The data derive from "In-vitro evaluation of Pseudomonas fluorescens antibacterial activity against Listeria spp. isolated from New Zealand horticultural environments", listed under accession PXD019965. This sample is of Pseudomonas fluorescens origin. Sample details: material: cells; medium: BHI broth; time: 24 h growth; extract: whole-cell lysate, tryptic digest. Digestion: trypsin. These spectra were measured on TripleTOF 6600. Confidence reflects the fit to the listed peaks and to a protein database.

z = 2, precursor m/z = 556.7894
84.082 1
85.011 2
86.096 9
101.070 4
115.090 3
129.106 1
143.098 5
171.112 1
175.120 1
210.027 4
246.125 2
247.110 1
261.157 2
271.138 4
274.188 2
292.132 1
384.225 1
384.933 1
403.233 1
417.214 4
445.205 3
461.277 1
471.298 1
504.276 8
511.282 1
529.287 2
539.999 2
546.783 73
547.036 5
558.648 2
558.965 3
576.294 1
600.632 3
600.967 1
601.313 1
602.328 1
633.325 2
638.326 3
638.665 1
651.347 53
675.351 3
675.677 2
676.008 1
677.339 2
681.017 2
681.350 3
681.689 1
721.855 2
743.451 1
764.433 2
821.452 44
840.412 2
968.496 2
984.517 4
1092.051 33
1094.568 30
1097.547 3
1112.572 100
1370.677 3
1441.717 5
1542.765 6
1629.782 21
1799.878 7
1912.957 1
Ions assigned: y1 at 175.120; y2 at 274.188; y3 at 403.233; y4 at 504.276; y5 at 651.347; y6 at 764.433; y7 at 821.452; y8 at 984.517; b2 at 292.132; b4-17 at 445.205; a1 at 101.070; parent at 1112.572; L/I immonium at 86.096
Proposed peptides:
1. QYGIFTEVR, probability 99%
Modified residues: none; Theoretical neutral mass: 1111.5662 Da; Precursor mass error: -1.8 ppm; Share of listed intensity explained: 46%; Bonds covered: 8 of 8; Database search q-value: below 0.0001; Order not fixed by the main ion series: none